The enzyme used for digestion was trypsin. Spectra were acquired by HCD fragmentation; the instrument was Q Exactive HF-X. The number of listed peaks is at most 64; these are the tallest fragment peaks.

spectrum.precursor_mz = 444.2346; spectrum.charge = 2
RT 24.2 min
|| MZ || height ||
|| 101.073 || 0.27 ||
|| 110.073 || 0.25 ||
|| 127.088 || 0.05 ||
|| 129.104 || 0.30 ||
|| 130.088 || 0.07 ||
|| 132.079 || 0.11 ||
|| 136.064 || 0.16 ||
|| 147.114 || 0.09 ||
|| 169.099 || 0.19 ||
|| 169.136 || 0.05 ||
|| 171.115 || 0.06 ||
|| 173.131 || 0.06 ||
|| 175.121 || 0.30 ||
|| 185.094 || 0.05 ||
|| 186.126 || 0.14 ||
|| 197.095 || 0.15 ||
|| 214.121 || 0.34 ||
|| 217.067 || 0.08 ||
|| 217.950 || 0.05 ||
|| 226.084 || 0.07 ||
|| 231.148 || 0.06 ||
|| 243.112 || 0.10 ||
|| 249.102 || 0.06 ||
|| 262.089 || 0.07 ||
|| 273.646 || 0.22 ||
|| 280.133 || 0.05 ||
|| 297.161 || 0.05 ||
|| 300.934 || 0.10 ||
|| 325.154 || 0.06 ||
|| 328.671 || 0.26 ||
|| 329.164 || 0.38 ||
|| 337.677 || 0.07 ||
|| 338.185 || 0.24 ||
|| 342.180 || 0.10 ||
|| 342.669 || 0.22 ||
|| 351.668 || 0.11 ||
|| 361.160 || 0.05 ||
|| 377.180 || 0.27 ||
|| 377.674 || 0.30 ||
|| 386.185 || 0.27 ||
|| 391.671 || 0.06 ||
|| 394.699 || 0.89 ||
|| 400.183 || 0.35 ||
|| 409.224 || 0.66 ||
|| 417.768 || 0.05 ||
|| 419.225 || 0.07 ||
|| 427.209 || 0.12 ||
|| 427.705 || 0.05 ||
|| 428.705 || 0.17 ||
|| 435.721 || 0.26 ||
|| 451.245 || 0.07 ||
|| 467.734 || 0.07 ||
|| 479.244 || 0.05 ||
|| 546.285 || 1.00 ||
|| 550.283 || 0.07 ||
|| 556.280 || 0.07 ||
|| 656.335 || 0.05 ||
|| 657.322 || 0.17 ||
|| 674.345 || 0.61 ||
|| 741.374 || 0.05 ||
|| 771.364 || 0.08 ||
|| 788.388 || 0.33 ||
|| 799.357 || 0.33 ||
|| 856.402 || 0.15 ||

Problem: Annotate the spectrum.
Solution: y1 +R at 175.12, y2 +Y at 338.19, y3 +A at 409.22, y4 +H at 546.29, y4²⁺ at 273.65, y5 +Q at 674.35, y5²⁺ at 337.68, y6 +N at 788.39, y6²⁺ at 394.70, b2 +VN at 214.12, b3 +Q at 342.18, b4 +H at 479.24, b5 +A at 550.28, y5-NH3 at 657.32, y5-NH3²⁺ at 329.16, y6-NH3 at 771.36, y6-NH3²⁺ at 386.19, b2-NH3 at 197.10, b3-NH3 at 325.15, a2 at 186.13, a4 at 451.25, precursor-NH3²⁺ at 435.72, internal NQ at 243.11, imm. Q at 101.07, imm. H at 110.07

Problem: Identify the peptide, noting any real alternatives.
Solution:
* VNQHAYR - 0.99

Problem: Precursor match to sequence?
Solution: A theoretical m/z of 444.2278 puts the error at +15.4 ppm.